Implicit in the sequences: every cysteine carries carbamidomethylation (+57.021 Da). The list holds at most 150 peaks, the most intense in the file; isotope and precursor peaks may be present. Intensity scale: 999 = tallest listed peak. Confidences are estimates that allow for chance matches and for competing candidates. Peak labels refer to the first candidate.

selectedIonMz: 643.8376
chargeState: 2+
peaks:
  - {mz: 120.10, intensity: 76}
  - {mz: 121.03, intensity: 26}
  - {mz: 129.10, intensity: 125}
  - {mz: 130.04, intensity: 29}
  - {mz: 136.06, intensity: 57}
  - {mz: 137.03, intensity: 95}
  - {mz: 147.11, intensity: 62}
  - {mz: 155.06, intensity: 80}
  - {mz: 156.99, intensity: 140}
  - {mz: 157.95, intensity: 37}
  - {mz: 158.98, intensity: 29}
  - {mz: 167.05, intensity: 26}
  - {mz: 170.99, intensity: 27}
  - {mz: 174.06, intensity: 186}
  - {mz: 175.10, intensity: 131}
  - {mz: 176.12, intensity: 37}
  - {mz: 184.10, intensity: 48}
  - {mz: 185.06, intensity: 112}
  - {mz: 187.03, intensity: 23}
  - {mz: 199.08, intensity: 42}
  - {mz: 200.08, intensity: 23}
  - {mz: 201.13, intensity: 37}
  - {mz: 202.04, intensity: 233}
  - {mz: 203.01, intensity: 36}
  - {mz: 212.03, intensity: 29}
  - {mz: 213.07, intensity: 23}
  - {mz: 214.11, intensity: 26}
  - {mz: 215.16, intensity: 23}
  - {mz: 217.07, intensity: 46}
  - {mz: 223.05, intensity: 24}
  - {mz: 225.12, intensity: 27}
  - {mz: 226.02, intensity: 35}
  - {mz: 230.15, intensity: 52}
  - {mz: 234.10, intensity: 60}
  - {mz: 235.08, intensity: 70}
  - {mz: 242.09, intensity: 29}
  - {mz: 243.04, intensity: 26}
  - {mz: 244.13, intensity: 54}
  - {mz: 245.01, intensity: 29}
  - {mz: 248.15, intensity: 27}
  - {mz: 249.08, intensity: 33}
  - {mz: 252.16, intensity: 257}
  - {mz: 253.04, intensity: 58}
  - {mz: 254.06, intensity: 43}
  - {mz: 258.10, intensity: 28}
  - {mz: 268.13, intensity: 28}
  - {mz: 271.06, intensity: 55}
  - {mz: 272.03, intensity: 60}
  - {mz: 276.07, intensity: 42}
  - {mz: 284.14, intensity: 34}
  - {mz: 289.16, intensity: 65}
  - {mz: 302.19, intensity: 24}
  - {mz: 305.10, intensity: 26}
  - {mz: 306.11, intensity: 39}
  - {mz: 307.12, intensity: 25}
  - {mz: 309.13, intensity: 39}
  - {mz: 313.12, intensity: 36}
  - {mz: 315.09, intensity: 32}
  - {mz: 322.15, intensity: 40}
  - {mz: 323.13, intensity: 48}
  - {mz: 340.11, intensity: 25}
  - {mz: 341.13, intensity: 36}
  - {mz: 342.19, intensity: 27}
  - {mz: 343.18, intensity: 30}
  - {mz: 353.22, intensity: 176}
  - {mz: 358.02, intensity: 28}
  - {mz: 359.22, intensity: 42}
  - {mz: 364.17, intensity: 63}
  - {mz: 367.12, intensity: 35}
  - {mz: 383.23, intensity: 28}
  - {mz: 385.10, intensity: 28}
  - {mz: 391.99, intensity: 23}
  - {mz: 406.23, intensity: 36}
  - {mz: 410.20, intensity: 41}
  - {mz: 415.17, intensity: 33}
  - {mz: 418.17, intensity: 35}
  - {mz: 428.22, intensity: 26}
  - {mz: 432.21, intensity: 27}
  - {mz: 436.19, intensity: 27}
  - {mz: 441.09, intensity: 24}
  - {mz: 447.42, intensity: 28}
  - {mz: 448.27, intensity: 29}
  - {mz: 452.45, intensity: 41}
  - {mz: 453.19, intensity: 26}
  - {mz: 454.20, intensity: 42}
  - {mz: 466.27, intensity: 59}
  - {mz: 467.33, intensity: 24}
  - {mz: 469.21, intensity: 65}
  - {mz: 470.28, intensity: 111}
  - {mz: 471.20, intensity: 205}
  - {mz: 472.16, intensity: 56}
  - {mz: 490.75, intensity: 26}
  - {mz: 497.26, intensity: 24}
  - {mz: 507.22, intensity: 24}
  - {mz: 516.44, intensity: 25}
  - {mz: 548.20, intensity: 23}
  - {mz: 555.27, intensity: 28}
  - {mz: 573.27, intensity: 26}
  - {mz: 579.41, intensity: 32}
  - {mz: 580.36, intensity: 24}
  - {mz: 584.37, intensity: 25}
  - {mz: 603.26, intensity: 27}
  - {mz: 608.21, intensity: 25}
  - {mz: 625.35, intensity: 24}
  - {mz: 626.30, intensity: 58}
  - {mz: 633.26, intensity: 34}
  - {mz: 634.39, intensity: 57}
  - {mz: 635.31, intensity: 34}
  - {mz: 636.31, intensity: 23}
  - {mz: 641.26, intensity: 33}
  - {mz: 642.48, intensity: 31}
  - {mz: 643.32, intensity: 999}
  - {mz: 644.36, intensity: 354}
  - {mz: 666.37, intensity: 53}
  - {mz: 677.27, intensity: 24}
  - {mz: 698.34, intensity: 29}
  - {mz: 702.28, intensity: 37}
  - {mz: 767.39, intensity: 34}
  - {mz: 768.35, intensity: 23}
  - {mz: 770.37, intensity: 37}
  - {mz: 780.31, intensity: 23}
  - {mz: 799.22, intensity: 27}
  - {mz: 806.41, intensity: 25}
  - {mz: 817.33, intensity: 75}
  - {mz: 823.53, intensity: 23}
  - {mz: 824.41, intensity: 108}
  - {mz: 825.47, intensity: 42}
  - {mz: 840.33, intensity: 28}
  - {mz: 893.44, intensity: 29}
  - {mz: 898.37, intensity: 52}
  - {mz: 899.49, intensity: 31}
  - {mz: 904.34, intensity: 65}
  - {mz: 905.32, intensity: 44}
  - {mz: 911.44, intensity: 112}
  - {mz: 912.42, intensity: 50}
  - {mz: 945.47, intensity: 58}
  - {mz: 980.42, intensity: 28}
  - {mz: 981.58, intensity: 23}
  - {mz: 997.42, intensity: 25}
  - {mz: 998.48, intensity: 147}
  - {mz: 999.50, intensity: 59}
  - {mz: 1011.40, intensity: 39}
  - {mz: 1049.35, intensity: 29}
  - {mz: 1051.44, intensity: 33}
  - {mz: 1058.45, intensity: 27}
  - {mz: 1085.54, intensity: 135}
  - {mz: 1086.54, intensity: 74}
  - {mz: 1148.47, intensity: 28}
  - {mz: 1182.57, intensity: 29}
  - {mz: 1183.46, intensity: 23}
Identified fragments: 155.06 y1 +K(+8.01), 252.16 y2 +P, 353.22 y3 +T, 466.27 y4 +L, 579.41 y5 +L, 666.37 y6 +S, 767.39 y7 +T, 824.41 y8 +G, 911.44 y9 +S, 998.48 y10 +S, 1085.54 y11 +S, 202.04 b2 +NS, 289.16 b3 +S, 137.03 y1-H2O, 234.10 y2-H2O, 235.08 y2-NH3, 448.27 y4-H2O, 184.10 b2-H2O, 185.06 b2-NH3, 271.06 b3-H2O, 272.03 b3-NH3, 174.06 a2, 467.33 y4 M+1, 825.47 y8 M+1, 912.42 y9 M+1, 999.50 y10 M+1, 1086.54 y11 M+1
Best match: NSSSSGTSLLTPK(+8.01) (99%)
Share of listed intensity explained: 29%
Protein: CDKN2A-interacting protein (CDKN2AIP, Q9NXV6)
Residues: 336-348
Taxon: Homo sapiens
Observed mass: 1285.661 Da

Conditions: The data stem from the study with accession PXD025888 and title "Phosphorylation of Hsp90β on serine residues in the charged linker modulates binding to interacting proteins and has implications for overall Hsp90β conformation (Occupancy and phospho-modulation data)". Organism(s): Homo sapiens. MS used: Orbitrap Fusion. Fragment m/z values are accurate only to about 0.5.